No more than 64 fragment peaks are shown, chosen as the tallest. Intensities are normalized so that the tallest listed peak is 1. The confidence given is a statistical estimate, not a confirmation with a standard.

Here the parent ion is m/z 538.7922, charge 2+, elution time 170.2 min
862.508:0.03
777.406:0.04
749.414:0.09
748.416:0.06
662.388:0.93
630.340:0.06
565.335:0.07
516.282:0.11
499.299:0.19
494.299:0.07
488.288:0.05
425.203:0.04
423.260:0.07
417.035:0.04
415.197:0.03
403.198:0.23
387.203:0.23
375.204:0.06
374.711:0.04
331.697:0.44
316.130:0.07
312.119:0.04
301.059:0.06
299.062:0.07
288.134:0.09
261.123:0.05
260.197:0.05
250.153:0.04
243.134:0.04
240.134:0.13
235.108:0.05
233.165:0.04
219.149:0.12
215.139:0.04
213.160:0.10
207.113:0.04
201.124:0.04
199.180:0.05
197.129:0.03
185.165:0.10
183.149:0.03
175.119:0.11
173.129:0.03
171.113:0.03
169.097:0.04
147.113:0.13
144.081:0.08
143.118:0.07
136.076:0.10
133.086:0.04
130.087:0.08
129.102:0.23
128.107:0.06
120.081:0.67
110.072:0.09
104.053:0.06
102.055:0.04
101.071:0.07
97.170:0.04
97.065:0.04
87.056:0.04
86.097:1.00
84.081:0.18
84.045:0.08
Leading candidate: [Gln->pyro-Glu]-QGFVPAAYIK - 0.99
Theoretical neutral mass: 1075.5702 Da; Share of listed intensity explained: 70%; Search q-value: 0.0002; Observed mass: 1075.570 Da
Ions assigned:
862.508:0.03 ?
777.406:0.04 ?
749.414:0.09 ?
748.416:0.06 ?
662.388:0.93 y6
630.340:0.06 ?
565.335:0.07 y5
516.282:0.11 internal PAAYI
499.299:0.19 ?
494.299:0.07 y4
488.288:0.05 ?
425.203:0.04 ?
423.260:0.07 y3
417.035:0.04 ?
415.197:0.03 b4
403.198:0.23 internal PAAY
387.203:0.23 a4
375.204:0.06 ?
374.711:0.04 ?
331.697:0.44 y6^2
316.130:0.07 b3
312.119:0.04 ?
301.059:0.06 ?
299.062:0.07 ?
288.134:0.09 a3
261.123:0.05 ?
260.197:0.05 y2
250.153:0.04 ?
243.134:0.04 ?
240.134:0.13 internal PAA
235.108:0.05 internal AY
233.165:0.04 ?
219.149:0.12 ?
215.139:0.04 ?
213.160:0.10 ?
207.113:0.04 internal AY-28
201.124:0.04 ?
199.180:0.05 ?
197.129:0.03 internal VP
185.165:0.10 ?
183.149:0.03 ?
175.119:0.11 ?
173.129:0.03 ?
171.113:0.03 ?
169.097:0.04 internal PA
147.113:0.13 y1
144.081:0.08 ?
143.118:0.07 ?
136.076:0.10 immonium Y
133.086:0.04 ?
130.087:0.08 y1-17
129.102:0.23 y1-18
128.107:0.06 ?
120.081:0.67 immonium F
110.072:0.09 ?
104.053:0.06 ?
102.055:0.04 ?
101.071:0.07 immonium Q
97.170:0.04 ?
97.065:0.04 ?
87.056:0.04 ?
86.097:1.00 immonium L/I
84.081:0.18 immonium K-17
84.045:0.08 a1

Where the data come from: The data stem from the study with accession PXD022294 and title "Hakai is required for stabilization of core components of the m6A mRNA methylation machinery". Organism(s): Drosophila melanogaster. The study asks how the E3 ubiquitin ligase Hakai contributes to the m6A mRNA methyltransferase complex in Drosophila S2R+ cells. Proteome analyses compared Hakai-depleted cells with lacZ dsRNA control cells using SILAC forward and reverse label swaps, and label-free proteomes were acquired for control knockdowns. Sample details: strain: S2R+; material: cells; genotype: control knockdown (lacZ dsRNA). Proteins were proteolysed with trypsin. These are HCD spectra acquired on Q Exactive Plus.